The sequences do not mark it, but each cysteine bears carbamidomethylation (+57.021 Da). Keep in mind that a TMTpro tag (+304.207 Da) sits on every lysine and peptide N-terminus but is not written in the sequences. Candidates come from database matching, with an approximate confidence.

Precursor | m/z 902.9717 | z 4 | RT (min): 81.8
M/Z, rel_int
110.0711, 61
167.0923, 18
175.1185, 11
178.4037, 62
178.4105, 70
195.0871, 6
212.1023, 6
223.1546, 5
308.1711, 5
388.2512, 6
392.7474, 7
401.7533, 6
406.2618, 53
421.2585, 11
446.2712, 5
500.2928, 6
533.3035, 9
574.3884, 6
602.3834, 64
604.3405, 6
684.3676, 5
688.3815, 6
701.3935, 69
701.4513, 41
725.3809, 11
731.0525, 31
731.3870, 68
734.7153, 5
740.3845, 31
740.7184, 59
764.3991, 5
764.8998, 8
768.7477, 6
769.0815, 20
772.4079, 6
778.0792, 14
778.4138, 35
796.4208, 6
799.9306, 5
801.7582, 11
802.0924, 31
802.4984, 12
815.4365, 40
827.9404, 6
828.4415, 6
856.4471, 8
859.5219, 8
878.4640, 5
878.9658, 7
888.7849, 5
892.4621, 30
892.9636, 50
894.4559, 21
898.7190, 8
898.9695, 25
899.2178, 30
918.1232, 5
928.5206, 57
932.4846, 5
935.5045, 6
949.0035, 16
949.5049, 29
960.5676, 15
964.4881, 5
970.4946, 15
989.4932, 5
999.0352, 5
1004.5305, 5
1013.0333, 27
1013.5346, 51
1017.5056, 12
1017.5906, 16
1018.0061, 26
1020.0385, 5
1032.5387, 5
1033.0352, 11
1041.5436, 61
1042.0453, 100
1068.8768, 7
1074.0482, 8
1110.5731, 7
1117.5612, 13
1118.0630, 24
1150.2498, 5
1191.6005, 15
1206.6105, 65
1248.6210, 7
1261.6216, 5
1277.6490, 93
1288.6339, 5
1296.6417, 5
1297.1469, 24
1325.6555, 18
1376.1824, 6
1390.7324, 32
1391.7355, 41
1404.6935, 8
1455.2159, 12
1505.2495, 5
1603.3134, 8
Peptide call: TPVVTGTGPNFSLGELQGHLAYDLNPASTGLR with a sodium ion in place of a proton (+21.982 Da); the site is not settled [very likely]
Observed mass: 3607.858 Da
Fragment annotation: y12 at 1277.65; y7 at 701.39; y11 at 1206.61; b3 at 602.38; imm. H at 110.07; y9 at 928.52; b1 at 406.26; b4 at 701.45; y13 M+1 at 1391.74; y8 at 815.44; y13 at 1390.73; p-NH3++++ M+2 at 899.22; y19++ M+1 at 1018.01; p-NH3++++ M+1 at 898.97; y21++ M+1 at 1118.06; b8 at 1017.59; b7 at 960.57; y21++ at 1117.56; b5 at 802.50; y19++ at 1017.51; y1 at 175.12; y5 at 533.30; b6 at 859.52; p-NH3++++ at 898.72; y20++ at 1074.05; y14++ M+1 at 764.90; a3 at 574.39; y6 at 604.34; int. GHL at 308.17; y7-NH3 at 684.37; y24++ at 1296.64; y14++ at 764.40; y4 at 446.27

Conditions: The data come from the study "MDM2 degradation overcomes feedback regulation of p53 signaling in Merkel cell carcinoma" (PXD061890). The sample analysed here came from Homo sapiens. Digestion: trypsin. Instrument = Orbitrap Fusion Lumos; fragmentation = HCD.